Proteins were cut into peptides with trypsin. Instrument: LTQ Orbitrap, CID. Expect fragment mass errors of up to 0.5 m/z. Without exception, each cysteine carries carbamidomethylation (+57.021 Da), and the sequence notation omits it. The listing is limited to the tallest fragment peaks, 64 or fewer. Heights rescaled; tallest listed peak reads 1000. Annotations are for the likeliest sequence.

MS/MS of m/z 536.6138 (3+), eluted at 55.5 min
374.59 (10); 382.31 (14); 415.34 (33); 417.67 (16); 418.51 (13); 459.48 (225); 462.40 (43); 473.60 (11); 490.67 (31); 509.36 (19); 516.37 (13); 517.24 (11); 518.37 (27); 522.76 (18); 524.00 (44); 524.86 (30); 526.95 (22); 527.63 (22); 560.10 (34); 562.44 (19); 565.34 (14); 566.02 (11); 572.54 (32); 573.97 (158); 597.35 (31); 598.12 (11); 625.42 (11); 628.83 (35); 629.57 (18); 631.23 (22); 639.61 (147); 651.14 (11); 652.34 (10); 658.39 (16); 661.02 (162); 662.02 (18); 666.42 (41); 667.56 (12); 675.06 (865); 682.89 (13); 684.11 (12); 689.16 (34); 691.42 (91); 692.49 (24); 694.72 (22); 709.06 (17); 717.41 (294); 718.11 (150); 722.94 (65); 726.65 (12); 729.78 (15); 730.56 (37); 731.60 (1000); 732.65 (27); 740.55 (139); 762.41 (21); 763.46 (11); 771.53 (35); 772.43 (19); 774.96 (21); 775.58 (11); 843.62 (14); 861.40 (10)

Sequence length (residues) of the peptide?
Residues: 13.

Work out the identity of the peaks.
* 415.34 = b3
* 459.48 = y8++
* 462.40 = y4
* 524.00 = y9++
* 573.97 = b9++
* 597.35 = y10++
* 639.61 = b10++
* 675.06 = b11++
* 691.42 = b5
* 692.49 = b5 isotope
* 717.41 = y12-H2O++
* 731.60 = b12++
* 762.41 = b6
* 763.46 = b6 isotope

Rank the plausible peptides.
{"REEFEAVREMAIK": 0.99}

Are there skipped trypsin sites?
Missed cleavages: 2; C-terminal to R1 and R8.

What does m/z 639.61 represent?
What appears at m/z 639.61 is b10++, namely the first 10 residues (REEFEAVREM), charge 2+.

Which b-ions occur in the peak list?
b3, b5, b6, b9, b10, b11 and b12.

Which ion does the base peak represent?
The annotation at m/z 731.60 is b12++, which stands for the first 12 residues (REEFEAVREMAI), charge 2+.